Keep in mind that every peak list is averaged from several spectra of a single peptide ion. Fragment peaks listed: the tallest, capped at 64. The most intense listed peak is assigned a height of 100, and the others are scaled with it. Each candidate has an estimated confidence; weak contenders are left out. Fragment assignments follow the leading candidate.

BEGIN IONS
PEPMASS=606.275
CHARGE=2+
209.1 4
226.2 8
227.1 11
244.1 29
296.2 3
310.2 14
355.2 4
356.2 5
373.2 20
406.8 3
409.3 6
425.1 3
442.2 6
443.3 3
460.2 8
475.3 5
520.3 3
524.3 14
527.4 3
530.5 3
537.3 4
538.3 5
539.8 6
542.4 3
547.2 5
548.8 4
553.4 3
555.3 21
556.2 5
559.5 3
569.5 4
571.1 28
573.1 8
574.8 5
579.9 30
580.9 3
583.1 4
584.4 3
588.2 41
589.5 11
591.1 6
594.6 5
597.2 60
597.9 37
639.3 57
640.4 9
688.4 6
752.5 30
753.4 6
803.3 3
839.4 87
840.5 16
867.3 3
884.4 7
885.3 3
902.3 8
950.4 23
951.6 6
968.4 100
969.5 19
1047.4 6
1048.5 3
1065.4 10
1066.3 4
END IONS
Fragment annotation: 310.2: y2 +YK, 409.3: y3 +V, 524.3: y4 +D, 639.3: y5 +D, 752.5: y6 +I, 839.4: y7 +S, 968.4: y8 +E, 548.8: y9++ +Q, 244.1: b2 +DQ, 373.2: b3 +E, 460.2: b4 +S, 688.4: b6 +ID, 803.3: b7 +D, 902.3: b8 +V, 1065.4: b9 +Y, 950.4: y8-H2O, 226.2: b2-H2O, 227.1: b2-NH3, 355.2: b3-H2O, 356.2: b3-NH3, 442.2: b4-H2O, 555.3: b5-H2O, 884.4: b8-H2O, 1047.4: b9-H2O, 597.2: p-H2O++, 640.4: y5 13C, 753.4: y6 13C, 840.5: y7 13C, 951.6: y8-H2O 13C, 969.5: y8 13C, 1066.3: b9 13C
ID: DQESIDDVYK
Estimated probability: 0.99
Competing matches: none close
Mods: none

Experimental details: This one is from Schizosaccharomyces pombe. Spectra were acquired by CID fragmentation. Fragment masses are of low resolution, good to about 0.5 m/z.